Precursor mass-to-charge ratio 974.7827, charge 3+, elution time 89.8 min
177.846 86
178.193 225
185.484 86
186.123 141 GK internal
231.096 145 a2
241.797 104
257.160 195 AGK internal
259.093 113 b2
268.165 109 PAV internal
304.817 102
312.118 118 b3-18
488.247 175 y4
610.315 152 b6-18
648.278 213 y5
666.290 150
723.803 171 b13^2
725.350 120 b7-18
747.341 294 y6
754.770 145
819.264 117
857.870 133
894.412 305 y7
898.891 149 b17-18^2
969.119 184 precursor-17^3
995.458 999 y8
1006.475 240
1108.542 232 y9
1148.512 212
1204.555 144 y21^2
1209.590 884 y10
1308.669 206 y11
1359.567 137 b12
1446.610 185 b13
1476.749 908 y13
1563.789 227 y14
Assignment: EEAGKLDFC[+57.0215]DGHSPAVTITFVC[+57.0215]PSER 0.90
Chemical formula: C125H192N34O43S2
Precursor error: -2.1 ppm
Share of listed intensity explained: 80%
Cleavages seen: 12 of 25
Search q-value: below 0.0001
Organism: Homo sapiens
Observed mass: 2921.326 Da

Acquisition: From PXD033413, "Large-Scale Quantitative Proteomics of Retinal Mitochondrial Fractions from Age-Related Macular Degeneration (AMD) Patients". In terms of species, the sample is from Homo sapiens. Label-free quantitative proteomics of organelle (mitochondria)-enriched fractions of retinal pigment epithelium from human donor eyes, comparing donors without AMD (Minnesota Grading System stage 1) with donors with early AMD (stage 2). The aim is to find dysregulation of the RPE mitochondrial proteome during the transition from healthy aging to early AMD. Recorded for this sample: material: retinal pigment epithelium, organelle-enriched fraction; clinical group: early AMD (Minnesota Grading System stage 2). The protease here was trypsin. Measurements were performed with Orbitrap Fusion Lumos as the instrument.